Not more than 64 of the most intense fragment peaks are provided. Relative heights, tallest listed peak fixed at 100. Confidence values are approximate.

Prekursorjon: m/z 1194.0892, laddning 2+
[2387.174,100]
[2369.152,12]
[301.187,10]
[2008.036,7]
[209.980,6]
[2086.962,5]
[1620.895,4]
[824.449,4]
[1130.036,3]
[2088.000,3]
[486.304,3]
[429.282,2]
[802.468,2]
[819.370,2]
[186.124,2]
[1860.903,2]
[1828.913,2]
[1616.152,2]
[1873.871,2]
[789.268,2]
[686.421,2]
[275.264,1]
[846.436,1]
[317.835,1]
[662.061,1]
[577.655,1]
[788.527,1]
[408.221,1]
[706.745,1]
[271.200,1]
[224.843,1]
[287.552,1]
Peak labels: 186.124 is y2-H2O, 301.187 is y3, 429.282 is y4, 486.304 is y5, 686.421 is y7, 789.268 is b7, 2008.036 is y20, 2387.174 is precursor
Peptide: YTDNGESPAQTSTITISIGKPGK plus a sodium ion in place of a proton (+21.982 Da), site not determined
Chance of being right: 40%

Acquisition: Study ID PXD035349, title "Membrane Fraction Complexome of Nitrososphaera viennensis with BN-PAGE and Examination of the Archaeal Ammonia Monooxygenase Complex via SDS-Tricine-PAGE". Source organism: Nitrososphaera viennensis EN76. Sample details: strain: EN76; material: membrane fraction; medium: freshwater medium with ammonium chloride and pyruvate; setting: continuous bioreactor culture; extract: n-dodecyl-beta-D-maltoside solubilised membrane proteins, gel bands. Enzyme used for proteolysis: trypsin. The mass spectrometer used for acquisition was Q Exactive HF. Fragment m/z values are singly charged equivalents where a charge could be assigned, and as recorded otherwise.